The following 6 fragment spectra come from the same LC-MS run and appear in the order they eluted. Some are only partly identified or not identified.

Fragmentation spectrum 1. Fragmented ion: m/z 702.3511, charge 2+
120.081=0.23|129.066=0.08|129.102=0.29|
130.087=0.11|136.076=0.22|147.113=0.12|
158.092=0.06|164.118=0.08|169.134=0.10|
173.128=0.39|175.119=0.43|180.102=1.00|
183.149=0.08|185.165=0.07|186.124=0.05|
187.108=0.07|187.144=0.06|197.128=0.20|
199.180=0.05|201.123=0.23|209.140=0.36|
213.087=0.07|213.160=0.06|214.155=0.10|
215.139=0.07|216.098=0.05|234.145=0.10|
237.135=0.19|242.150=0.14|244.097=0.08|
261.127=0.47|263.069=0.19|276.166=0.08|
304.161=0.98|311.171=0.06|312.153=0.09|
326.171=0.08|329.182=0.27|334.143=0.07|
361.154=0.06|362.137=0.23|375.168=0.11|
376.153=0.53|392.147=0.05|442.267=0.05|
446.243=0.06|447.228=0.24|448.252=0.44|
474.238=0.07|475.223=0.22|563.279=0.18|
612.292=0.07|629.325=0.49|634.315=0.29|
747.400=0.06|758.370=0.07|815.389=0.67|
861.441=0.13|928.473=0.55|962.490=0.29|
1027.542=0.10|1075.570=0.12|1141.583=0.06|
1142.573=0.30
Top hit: INGEKSEGAAAAER picked at isotope +1 0.45
Identified fragments: 175.119 is y1 +R | 304.161 is y2 +E | 629.325 is b6 | 758.370 is b7 +E | 815.389 is b8 +G | 158.092 is y1-NH3

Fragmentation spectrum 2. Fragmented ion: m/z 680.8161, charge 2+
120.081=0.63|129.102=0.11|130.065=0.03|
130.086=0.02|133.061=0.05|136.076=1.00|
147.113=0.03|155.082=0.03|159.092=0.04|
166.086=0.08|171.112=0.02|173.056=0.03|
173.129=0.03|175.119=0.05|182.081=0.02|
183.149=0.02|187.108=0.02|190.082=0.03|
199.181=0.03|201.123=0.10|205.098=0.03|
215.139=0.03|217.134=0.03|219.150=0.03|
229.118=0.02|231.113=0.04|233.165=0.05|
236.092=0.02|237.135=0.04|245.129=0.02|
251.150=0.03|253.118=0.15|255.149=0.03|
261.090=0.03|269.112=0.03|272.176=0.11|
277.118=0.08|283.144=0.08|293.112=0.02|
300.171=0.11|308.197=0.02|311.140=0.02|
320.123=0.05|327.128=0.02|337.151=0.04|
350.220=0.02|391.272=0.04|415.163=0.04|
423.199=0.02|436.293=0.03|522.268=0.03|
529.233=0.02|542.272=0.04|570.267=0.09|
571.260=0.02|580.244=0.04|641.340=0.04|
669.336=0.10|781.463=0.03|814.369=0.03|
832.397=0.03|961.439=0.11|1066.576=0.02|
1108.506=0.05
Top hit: FGDIHVYEFYA 0.99
Chemical formula: C67H85N13O18
Matched intensity: 66%
Bond coverage: 7 of 10
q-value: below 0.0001
Termini: one end was not made by the enzyme
Identified fragments: 253.118 is y2 +YA | 529.233 is y4 +EF | 205.098 is b2 +FG | 320.123 is b3 +D | 570.267 is b5 +IH | 669.336 is b6 +V | 832.397 is b7 +Y | 961.439 is b8 +E | 1108.506 is b9 +F | 542.272 is a5 | 641.340 is a6 | 173.056 is int GD | 201.123 is int DI-CO | 229.118 is int DI | 237.135 is int HV | 251.150 is int IH | 277.118 is int EF | 283.144 is int FY-CO | 293.112 is int YE | 311.140 is int FY | 350.220 is int IHV | 423.199 is int GDIH | 120.081 is F immonium | 136.076 is Y immonium

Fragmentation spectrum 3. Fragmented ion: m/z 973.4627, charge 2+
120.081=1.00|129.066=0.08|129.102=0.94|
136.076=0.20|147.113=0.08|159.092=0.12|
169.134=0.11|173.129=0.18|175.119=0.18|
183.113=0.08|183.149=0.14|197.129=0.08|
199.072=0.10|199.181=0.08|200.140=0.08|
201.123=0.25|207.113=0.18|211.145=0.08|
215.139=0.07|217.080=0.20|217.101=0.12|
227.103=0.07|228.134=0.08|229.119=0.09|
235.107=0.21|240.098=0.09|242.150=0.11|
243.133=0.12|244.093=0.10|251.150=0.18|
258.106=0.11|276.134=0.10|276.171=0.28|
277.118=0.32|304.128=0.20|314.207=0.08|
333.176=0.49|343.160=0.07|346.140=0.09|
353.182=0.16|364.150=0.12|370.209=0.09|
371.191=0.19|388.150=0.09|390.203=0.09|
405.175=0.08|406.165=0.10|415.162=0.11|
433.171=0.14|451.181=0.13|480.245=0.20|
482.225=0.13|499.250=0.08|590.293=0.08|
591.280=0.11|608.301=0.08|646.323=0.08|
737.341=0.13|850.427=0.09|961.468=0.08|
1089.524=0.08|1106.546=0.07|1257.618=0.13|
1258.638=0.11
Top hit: FSSEFELQQLEQFKAD 0.99
Chemical formula: C88H128N20O30
Matched intensity: 42%
Bond coverage: 8 of 15
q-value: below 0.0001
Termini: one end was not made by the enzyme
Identified fragments: 333.176 is y3 +KAD | 480.245 is y4 +F | 608.301 is y5 +Q | 737.341 is y6 +E | 850.427 is y7 +L | 1106.546 is y9 +QQ | 235.107 is b2 +FS | 451.181 is b4 +SE | 590.293 is y5-H2O | 591.280 is y5-NH3 | 961.468 is y8-NH3 | 1089.524 is y9-NH3 | 304.128 is b3-H2O | 433.171 is b4-H2O | 207.113 is a2 | 346.140 is int SEF-H2O | 353.182 is int ELQ-H2O | 364.150 is int SEF | 370.209 is int LQQ | 371.191 is int ELQ | 390.203 is int FEL | 405.175 is int EQF | 499.250 is int ELQQ | 120.081 is F immonium

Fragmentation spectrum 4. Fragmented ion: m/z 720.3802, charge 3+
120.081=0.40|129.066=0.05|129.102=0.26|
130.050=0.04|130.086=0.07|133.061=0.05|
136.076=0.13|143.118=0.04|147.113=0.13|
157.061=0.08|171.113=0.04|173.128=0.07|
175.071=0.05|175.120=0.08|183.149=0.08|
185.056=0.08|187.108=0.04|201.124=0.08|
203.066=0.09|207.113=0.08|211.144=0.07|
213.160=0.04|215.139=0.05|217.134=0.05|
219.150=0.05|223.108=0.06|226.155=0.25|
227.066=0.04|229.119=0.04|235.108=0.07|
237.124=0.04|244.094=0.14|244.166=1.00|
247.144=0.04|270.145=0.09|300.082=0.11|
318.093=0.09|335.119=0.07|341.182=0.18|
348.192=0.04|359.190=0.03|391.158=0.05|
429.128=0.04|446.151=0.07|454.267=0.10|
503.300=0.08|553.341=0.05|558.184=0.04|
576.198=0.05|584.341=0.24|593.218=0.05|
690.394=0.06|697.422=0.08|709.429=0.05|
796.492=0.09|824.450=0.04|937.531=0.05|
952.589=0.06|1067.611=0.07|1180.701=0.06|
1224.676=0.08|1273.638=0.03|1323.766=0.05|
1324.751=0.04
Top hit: N[+0.9840]SDQFVTSVLDGVVLPKDPK 0.95
Chemical formula: C96H155N23O33
Matched intensity: 73%
Bond coverage: 13 of 19
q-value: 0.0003
Identified fragments: 147.113 is y1 +K | 244.166 is y2 +P | 359.190 is y3 +D | 584.341 is y5 +PK | 697.422 is y6 +L | 796.492 is y7 +V | 952.589 is y9 +GV | 1067.611 is y10 +D | 1180.701 is y11 +L | 203.066 is b2 +N[+0.9840]S | 318.093 is b3 +D | 446.151 is b4 +Q | 593.218 is b5 +F | 129.102 is y1-H2O | 130.086 is y1-NH3 | 226.155 is y2-H2O | 341.182 is y3-H2O | 185.056 is b2-H2O | 300.082 is b3-H2O | 429.128 is b4-NH3 | 576.198 is b5-NH3 | 175.071 is a2 | 173.128 is int VT-CO | 183.149 is int LP-CO | 187.108 is int SV | 201.124 is int VT | 211.144 is int LP | 213.160 is int VL | 219.150 is int FV-CO | 229.119 is int LD | 244.094 is int DQ | 247.144 is int FV | 348.192 is int FVT | 391.158 is int DQF | 454.267 is int LPKD | 120.081 is F immonium

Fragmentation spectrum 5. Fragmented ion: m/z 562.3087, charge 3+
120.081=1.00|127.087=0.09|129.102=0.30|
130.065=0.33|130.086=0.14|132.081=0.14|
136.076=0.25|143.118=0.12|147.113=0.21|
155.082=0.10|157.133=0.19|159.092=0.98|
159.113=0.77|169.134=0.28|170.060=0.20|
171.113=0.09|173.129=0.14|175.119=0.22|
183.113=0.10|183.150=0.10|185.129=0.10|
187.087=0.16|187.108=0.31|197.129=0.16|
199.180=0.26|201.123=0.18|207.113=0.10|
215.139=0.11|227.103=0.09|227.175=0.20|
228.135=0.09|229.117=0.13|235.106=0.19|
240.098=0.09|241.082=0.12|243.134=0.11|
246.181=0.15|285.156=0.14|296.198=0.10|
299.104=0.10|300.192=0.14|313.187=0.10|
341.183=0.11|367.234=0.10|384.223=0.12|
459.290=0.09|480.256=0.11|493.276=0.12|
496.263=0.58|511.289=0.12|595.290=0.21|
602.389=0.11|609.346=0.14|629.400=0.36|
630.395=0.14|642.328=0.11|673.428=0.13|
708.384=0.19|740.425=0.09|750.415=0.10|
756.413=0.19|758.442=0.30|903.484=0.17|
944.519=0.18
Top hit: SGPVVAMVWEGLNVVK 0.99
Chemical formula: C77H125N19O21S
Matched intensity: 31%
Bond coverage: 10 of 15
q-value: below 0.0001
Termini: one end was not made by the enzyme
Identified fragments: 147.113 is y1 +K | 246.181 is y2 +V | 173.129 is y3++ +V | 459.290 is y4 +N | 629.400 is y6 +GL | 758.442 is y7 +E | 944.519 is y8 +W | 341.183 is b4 | 511.289 is b6 +VA | 642.328 is b7 +M | 129.102 is y1-H2O | 130.086 is y1-NH3 | 740.425 is y7-H2O | 493.276 is b6-H2O | 313.187 is a4 | 285.156 is int GLN | 296.198 is int PVV | 367.234 is int PVVA | 384.223 is int GLNV | 159.092 is W immonium

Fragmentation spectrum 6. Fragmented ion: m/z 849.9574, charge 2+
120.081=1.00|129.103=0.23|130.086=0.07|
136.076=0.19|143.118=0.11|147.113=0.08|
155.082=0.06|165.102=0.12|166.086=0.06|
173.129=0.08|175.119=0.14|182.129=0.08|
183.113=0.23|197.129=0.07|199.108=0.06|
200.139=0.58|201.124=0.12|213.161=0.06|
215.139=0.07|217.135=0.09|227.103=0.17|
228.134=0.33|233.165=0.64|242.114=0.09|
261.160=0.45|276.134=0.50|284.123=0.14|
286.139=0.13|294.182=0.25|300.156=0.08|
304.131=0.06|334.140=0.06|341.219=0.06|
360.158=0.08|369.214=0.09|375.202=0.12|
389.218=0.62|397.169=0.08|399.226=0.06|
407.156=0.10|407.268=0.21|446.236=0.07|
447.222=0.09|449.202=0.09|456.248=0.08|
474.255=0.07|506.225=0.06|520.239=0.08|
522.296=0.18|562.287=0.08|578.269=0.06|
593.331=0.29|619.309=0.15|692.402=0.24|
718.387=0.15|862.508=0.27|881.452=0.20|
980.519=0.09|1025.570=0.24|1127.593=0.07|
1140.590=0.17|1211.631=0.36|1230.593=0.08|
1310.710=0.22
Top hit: IFQVADYGIVADLFK 0.99
Chemical formula: C82H123N17O22
Matched intensity: 71%
Bond coverage: 12 of 14
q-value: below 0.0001
Termini: one end was not made by the enzyme
Identified fragments: 147.113 is y1 +K | 294.182 is y2 +F | 407.268 is y3 +L | 522.296 is y4 +D | 593.331 is y5 +A | 692.402 is y6 +V | 862.508 is y8 +GI | 1025.570 is y9 +Y | 1140.590 is y10 +D | 1211.631 is y11 +A | 1310.710 is y12 +V | 261.160 is b2 +IF | 389.218 is b3 +Q | 129.103 is y1-H2O | 130.086 is y1-NH3 | 562.287 is y10-NH3++ | 233.165 is a2 | 200.139 is int QV-CO | 213.161 is int IV | 228.134 is int QV | 276.134 is int FQ | 286.139 is int VAD | 300.156 is int ADL | 341.219 is int GIVA | 375.202 is int FQV | 399.226 is int IVAD | 407.156 is int ADYG | 447.222 is int ADLF | 449.202 is int VADY | 120.081 is F immonium | 136.076 is Y immonium

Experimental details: The sample under study is from Mus musculus. Proteolysis: trypsin. Setup: Q Exactive HF, HCD.